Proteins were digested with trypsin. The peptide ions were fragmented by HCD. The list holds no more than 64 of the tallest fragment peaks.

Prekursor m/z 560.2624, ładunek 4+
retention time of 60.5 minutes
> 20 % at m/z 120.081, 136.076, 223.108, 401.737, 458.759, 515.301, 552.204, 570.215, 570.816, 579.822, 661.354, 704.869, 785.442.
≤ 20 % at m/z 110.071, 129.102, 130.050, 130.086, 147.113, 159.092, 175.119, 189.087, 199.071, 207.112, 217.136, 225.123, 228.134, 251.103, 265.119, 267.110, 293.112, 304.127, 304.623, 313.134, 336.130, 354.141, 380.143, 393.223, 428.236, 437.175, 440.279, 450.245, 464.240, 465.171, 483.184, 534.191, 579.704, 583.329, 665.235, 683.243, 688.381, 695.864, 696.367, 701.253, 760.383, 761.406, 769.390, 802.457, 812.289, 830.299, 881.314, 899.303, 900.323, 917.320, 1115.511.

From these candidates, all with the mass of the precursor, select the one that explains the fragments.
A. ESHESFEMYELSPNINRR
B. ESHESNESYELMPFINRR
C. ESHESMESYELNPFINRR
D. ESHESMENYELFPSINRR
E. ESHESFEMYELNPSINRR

C.

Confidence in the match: 99%
Identified fragments: 175.119 y1, 401.737 y6(2+), 458.759 y7(2+), 515.301 y8(2+), 579.822 y9(2+), 661.354 y10(2+), 704.869 y11(2+), 769.390 y12(2+), 354.141 b3, 483.184 b4, 570.215 b5, 701.253 b6, 830.299 b7, 428.236 y3-17, 785.442 y6-17, 393.223 y6-17(2+), 450.245 y7-17(2+), 570.816 y9-18(2+), 695.864 y11-18(2+), 760.383 y12-18(2+), 199.071 b2-18, 336.130 b3-18, 465.171 b4-18, 552.204 b5-18, 683.243 b6-18, 812.289 b7-18, 189.087 a2, 223.108 int SY-28, 228.134 int LN, 251.103 int SY, 265.119 int YE-28, 267.110 int HE, 293.112 int YE, 380.143 int ESY, 110.071 H immonium, 120.081 F immonium, 136.076 Y immonium, 696.367 y11-18(2+) isotope